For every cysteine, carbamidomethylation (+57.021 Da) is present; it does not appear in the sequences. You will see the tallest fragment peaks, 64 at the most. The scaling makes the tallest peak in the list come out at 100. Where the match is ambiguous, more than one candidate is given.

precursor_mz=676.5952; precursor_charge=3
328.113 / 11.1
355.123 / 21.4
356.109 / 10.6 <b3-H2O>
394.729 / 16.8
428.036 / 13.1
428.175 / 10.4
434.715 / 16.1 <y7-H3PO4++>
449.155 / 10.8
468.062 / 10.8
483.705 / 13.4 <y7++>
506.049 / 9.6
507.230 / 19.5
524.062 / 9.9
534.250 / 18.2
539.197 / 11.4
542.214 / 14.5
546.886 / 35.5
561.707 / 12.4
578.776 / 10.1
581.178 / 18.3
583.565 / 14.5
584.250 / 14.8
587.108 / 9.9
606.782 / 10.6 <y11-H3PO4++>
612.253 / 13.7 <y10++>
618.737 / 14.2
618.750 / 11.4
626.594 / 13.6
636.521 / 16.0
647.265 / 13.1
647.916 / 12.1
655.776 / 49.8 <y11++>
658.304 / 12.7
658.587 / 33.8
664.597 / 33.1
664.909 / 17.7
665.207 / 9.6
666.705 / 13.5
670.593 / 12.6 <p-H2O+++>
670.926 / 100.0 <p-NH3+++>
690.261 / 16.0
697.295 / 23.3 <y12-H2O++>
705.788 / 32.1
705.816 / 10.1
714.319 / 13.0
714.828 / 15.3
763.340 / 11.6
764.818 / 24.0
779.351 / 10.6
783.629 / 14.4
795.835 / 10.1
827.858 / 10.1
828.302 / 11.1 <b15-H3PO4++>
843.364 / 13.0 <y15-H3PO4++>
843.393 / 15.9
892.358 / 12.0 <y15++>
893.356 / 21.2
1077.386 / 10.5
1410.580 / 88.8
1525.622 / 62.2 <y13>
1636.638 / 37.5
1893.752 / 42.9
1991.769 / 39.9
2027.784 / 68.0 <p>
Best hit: EDEENTSAADHS(ph)EEEKK (prob. 90%)
Error: -0.1 ppm; Intensity explained: 31%; Taxon: Homo sapiens; Measured neutral mass: 2026.764 Da; Stretches of unproven order: E1-D2, N5-T6, A8-D10, H11-K17

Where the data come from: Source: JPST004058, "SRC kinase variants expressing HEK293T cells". Sampled organism(s): Homo sapiens. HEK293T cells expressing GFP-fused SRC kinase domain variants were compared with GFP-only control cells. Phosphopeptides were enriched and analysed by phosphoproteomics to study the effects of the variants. The sample: strain: HEK293T; material: cell lysate; extract: TiO2 phosphopeptide enrichment. The proteins had been digested by trypsin.